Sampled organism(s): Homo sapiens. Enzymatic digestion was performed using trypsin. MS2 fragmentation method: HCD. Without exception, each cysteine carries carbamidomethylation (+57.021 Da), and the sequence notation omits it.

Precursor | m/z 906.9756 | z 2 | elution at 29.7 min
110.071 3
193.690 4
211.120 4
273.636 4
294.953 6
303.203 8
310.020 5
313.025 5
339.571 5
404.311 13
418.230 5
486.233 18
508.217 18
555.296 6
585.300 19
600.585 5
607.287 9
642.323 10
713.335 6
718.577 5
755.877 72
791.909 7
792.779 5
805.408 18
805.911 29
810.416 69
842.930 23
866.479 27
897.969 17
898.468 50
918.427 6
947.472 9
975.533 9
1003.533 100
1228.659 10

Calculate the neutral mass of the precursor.
Evaluating 2 × (m/z − 1.00728) gives 1811.937 Da.

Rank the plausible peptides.
AREEVPALHPASHDVGK
Estimated confidence: 99%

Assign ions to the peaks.
110.071 -> imm(H), 211.120 -> b2-17, 303.203 -> y3, 418.230 -> y4, 486.233 -> b4, 508.217 -> internal PASHD, 555.296 -> y5, 585.300 -> b5, 607.287 -> internal PASHDV, 642.323 -> y6, 755.877 -> b14^2, 805.408 -> b15^2, 805.911 -> b15^2 iso1, 810.416 -> y8, 866.479 -> b8, 897.969 -> parent-18^2, 898.468 -> parent-17^2, 947.472 -> y9, 1003.533 -> b9, 1228.659 -> y12

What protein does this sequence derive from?
Protein cordon-bleu (COBL, O75128), residues 593 to 609.